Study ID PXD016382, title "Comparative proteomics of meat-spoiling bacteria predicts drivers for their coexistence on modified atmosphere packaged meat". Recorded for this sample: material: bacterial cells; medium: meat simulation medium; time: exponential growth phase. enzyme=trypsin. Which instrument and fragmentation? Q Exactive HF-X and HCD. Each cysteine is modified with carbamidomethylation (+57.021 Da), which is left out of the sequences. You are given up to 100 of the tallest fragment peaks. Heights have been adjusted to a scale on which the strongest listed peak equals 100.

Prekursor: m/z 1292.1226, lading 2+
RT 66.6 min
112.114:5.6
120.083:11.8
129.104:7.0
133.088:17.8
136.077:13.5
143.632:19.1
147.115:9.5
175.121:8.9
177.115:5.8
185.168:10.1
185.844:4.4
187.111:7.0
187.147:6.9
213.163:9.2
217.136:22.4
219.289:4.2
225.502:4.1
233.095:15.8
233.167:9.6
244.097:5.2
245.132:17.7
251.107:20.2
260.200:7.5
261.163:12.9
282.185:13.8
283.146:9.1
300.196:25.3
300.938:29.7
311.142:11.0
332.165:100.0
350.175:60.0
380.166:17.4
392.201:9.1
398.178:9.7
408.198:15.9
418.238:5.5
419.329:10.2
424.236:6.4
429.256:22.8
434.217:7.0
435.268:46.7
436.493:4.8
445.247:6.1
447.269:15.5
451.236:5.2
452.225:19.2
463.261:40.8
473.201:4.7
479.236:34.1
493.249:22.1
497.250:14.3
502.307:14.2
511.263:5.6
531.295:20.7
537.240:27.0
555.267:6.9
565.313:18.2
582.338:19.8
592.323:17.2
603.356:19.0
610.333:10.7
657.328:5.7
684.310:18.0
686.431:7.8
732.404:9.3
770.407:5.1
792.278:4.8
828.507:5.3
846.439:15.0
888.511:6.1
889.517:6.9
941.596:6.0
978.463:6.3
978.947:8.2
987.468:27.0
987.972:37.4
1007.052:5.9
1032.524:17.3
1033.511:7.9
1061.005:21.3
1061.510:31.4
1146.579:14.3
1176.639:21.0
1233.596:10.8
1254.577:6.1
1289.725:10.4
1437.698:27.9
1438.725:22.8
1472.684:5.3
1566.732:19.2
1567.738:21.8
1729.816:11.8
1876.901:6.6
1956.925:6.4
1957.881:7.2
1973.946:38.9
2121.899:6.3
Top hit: YSVIFPFYEFGSNWNETNQLK
Confidence: 90%
Mods: none | Calculated monoisotopic mass: 2582.2118 Da | Mass error: +7.3 ppm | Matched intensity: 60% | Protein match: UPF0398 protein CKN69_10365 (CKN69_10365, A0A7Z8G3K9) | Precursor neutral mass: 2582.231 Da | Order taken from the database: Y1-S2, F10-G11, N18-Q19
Fragment matches: 120.083 = Imm-F; 129.104 = y1-H2O; 136.077 = Imm-Y; 147.115 = y1; 233.095 = b2-H2O; 251.107 = b2; 260.200 = y2; 282.185 = SVI-H2O internal; 300.196 = SVI internal; 332.165 = b3-H2O; 350.175 = b3; 392.201 = FPF internal; 408.198 = PFY internal; 435.268 = a4; 445.247 = b4-H2O; 447.269 = SVIF internal; 463.261 = b4; 502.307 = y4; 537.240 = PFYE internal; 555.267 = FPFY internal; 582.338 = a5; 592.323 = b5-H2O; 603.356 = y5; 610.333 = b5; 684.310 = PFYEF internal; 732.404 = y6; 846.439 = y7; 978.463 = y16-H2O(2+); 978.947 = y16-NH3(2+); 987.468 = y16(2+); 987.972 = y16(2+) isotope; 1032.524 = y8; 1061.005 = y17(2+); 1061.510 = y17(2+) isotope; 1146.579 = b9; 1233.596 = y10; 1437.698 = b12; 1566.732 = y13; 1567.738 = y13 isotope; 1729.816 = y14; 1876.901 = y15; 1956.925 = y16-NH3; 1973.946 = y16